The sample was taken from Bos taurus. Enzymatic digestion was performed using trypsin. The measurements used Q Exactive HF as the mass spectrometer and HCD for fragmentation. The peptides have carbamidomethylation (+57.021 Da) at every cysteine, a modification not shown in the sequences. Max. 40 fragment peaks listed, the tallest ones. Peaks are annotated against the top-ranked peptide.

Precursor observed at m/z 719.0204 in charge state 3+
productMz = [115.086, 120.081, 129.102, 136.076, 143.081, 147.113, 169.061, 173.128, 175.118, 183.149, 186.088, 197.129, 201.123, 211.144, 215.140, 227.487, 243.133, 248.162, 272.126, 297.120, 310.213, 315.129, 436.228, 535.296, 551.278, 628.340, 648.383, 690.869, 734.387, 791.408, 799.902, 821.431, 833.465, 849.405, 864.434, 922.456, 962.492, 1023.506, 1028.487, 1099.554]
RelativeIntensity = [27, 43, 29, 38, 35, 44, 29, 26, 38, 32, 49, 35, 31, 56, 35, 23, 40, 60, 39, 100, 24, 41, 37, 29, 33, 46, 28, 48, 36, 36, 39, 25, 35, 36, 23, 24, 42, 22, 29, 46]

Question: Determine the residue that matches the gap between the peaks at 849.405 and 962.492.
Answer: It works out to 113.087, which fits leucine or isoleucine (L/I) (residue mass 113.084).

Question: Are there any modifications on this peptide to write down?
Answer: No, nothing to report.

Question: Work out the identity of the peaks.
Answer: [(147.11, "y1"), (248.16, "y2"), (849.41, "y7"), (962.49, "y8"), (1099.55, "y9"), (690.87, "y12++"), (734.39, "y13++"), (799.90, "y14++"), (864.43, "y15++"), (315.13, "b3"), (129.10, "y1-H2O"), (169.06, "b2-H2O"), (297.12, "b3-H2O")]

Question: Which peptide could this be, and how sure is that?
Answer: EGQLEMSPALHLMQNLDTK
How sure: firm, 99%

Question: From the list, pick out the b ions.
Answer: b3.